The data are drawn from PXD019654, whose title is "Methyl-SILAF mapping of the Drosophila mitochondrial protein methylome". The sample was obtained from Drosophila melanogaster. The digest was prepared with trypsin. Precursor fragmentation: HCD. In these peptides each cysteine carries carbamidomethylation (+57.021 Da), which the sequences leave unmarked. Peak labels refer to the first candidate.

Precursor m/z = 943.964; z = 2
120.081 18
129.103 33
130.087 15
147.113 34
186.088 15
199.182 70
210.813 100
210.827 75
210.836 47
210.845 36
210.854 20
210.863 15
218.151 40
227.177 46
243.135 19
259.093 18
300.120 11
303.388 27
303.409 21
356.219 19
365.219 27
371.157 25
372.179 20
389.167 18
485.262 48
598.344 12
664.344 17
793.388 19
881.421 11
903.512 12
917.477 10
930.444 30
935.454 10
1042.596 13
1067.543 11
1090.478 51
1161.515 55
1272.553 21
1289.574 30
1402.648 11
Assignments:
| m/z | ion |
|---|---|
| 147.113 | y1 |
| 218.151 | y2 |
| 365.219 | y3 |
| 664.344 | y6 |
| 793.388 | y7 |
| 930.444 | y8 |
| 1090.478 | y9 |
| 1161.515 | y10 |
| 1289.574 | y11 |
| 1402.648 | y12 |
| 227.177 | b2 |
| 356.219 | b3 |
| 485.262 | b4 |
| 598.344 | b5 |
| 129.103 | y1-H2O |
| 130.087 | y1-NH3 |
| 1272.553 | y11-NH3 |
| 199.182 | a2 |
| 935.454 | precursor-NH3²⁺ |
| 186.088 | int(NA) |
| 243.135 | int(IE) |
| 259.093 | int(EE) |
| 372.179 | int(IEE) |
| 120.081 | imm F |
Best candidate: LIEELQACHENNAFAK
Confidence in the match: near certain
PTMs: only the fixed ones
Calculated mass: 1885.8992 Da
Bonds covered: 12 of 15
Order taken from the database: N11-A13